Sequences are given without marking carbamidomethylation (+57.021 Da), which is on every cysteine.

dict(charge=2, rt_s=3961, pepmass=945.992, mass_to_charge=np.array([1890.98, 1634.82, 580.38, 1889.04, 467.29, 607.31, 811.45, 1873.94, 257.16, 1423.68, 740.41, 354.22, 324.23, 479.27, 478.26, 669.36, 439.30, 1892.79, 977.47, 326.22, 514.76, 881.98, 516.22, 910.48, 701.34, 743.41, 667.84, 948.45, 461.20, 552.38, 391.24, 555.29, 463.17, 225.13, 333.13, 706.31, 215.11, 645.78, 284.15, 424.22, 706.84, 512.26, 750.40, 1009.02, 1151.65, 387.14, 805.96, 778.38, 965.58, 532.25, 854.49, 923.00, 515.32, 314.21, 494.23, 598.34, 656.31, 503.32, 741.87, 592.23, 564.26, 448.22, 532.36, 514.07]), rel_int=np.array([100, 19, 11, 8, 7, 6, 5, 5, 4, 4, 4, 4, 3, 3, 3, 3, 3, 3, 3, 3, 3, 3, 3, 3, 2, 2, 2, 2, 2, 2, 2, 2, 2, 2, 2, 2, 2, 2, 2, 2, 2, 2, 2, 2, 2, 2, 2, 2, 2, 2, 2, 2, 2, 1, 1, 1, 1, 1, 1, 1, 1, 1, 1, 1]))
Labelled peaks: 1890.98 precursor, 1634.82 y14, 580.38 b6, 467.29 b5, 607.31 y5, 811.45 b8, 257.16 b3, 740.41 b7, 354.22 b4, 324.23 internal-PII, 478.26 y4, 439.30 a5, 326.22 a4, 881.98 y15^2+, 910.48 y16^2+, 552.38 a6, 391.24 y3, 512.26 b10-NH3^2+, 656.31 y11^2+, 741.87 b14-H2O^2+
First choice: AGKPIICATQMLESMIK [firm, 99%]
Elemental formula: C81H143N21O24S3
Calculated monoisotopic mass: 1889.9777 Da
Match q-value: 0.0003
Order not fixed by the main ion series: T9-L12, M15-K17

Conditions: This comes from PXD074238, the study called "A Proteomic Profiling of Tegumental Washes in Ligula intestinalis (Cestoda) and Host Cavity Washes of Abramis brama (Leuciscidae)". The proteins were cleaved with trypsin. Spectra were acquired on timsTOF Pro.